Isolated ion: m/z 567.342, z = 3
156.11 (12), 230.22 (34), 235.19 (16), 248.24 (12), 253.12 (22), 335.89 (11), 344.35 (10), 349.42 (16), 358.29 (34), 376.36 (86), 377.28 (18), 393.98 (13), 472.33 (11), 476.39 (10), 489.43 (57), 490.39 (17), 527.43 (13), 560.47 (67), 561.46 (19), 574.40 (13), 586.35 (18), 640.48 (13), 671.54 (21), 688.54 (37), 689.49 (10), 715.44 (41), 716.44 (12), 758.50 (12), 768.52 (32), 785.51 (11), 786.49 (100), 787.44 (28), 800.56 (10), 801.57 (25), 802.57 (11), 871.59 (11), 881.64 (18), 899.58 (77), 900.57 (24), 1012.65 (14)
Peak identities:
mz,ion
376.36,y1 +K(tmt)
489.43,y2 +I
560.47,y3 +A
688.54,y4 +Q
801.57,y5 +L
344.35,b1 +(tmt)-N
472.33,b2 +Q
586.35,b3 +N
715.44,b4 +E
786.49,b5 +A
393.98,b5^2+
899.58,b6 +L
1012.65,b7 +L
671.54,y4-NH3
358.29,y1-H2O or b4^2+
377.28,y1 isotope
490.39,y2 isotope
561.46,y3 isotope
689.49,y4 isotope
716.44,b4 isotope
787.44,b5 isotope
802.57,y5 isotope
900.57,b6 isotope
Match: (tmt)-NQNEALLQAIK(tmt)
P(correct): 99%
Next best: none close
Mods: a TMT 6/10/11-plex tag on the N-terminus and a TMT 6/10/11-plex tag on K11
Molecular formula: C69[13C]8H132N18[15N]2O22
Theoretical neutral mass: 1699.0034 Da
Matched intensity: 74%
Backbone bonds with an ion: 10 of 10
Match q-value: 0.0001
Species: Homo sapiens
Observed mass: 1699.004 Da
Residues whose order the peaks leave open: none

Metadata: The sample was prepared from Homo sapiens. The sample was digested using trypsin. Acquired on Orbitrap Fusion with HCD. Fragment tolerance: 0.5 m/z.